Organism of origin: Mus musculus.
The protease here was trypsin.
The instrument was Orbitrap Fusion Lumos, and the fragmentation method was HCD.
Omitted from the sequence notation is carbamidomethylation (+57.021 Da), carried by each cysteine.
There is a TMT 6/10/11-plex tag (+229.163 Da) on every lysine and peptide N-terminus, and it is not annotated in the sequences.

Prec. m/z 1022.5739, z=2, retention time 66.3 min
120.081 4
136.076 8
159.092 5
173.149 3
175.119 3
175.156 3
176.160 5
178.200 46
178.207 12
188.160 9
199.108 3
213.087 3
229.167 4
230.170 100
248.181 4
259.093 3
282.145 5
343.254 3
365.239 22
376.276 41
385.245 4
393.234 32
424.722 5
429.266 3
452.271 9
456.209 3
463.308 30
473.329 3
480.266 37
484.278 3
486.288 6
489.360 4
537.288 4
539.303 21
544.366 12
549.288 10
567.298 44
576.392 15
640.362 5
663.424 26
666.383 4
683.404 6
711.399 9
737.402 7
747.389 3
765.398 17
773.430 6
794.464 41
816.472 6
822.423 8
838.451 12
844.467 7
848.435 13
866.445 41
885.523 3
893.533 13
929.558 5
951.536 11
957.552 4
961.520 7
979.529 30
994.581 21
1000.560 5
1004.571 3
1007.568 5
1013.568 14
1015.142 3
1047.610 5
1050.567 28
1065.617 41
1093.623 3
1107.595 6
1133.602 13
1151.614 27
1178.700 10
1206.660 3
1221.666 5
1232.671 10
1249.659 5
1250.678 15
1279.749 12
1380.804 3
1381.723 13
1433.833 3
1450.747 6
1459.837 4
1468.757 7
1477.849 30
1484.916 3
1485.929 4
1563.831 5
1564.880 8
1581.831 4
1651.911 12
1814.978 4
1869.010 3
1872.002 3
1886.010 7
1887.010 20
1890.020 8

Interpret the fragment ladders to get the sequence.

Neutral mass 2043.133 Da (precursor m/z 1022.5739, 2+).

y ladder, starting at 19.018 for water plus a proton, read from the C-terminus:
y1 376.276: +357.258 = K(+229.16)
y2 463.308: +87.032 = S
y3 576.392: +113.084 = L/I
y4 663.424: +87.032 = S
y5 794.464: +131.040 = M
y6 893.533: +99.069 = V
y7 994.581: +101.048 = T
y8 1065.617: +71.036 = A
y9 1178.700: +113.083 = L/I
y10 1279.749: +101.049 = T
y11 1380.804: +101.055 = T
y12 1477.849: +97.045 = P
y13 1564.880: +87.031 = S
y14 1651.911: +87.031 = S
From the final y ion to the whole peptide (MH+): 392.23 = Y with the terminal +229.16

Take a proton (1.007) as the start and read the b series from the N-terminus:
b1 393.234: +392.227 = Y with the terminal +229.16
b2 480.266: +87.032 = S
b3 567.298: +87.032 = S
b5 765.398: +198.100 = possibly P + T (order not shown)
b6 866.445: +101.047 = T
b7 979.529: +113.084 = L/I
b8 1050.567: +71.038 = A
b9 1151.614: +101.047 = T
b10 1250.678: +99.064 = V
b11 1381.723: +131.045 = M
b12 1468.757: +87.034 = S
b13 1581.831: +113.074 = L/I
How far from the last b ion to MH+ minus water? 444.30 = possibly K(+229.16) + S (order not shown)

The assignment is YSSPTTIATVMSLSK, and calculation gives its mass as 2043.133 Da. Note that the steps do not separate L from I.

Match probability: 0.99
Matched peaks: Y immonium (136.076) | internal PT (199.108) | intact tag (230.170) | a1 (365.239) | y1 (376.276) | internal IATV (385.245) | b1 (393.234) | a2 (452.271) | y2 (463.308) | b2 (480.266) | internal PTTIA (484.278) | a3 (539.303) | b3-18 (549.288) | b3 (567.298) | y3 (576.392) | y4 (663.424) | a5 (737.402) | b5-18 (747.389) | b5 (765.398) | y5 (794.464) | a6 (838.451) | b6-18 (848.435) | b6 (866.445) | y6 (893.533) | a7 (951.536) | b7-18 (961.520) | b7 (979.529) | y7 (994.581) | p-18^2 (1013.568) | y8-18 (1047.610) | b8 (1050.567) | y8 (1065.617) | b9-18 (1133.602) | b9 (1151.614) | y9 (1178.700) | b10-18 (1232.671) | b10 (1250.678) | y10 (1279.749) | y11 (1380.804) | b11 (1381.723) | b12-18 (1450.747) | y12-18 (1459.837) | b12 (1468.757) | y12 (1477.849) | b13-18 (1563.831) | y13 (1564.880) | b13 (1581.831) | y14 (1651.911)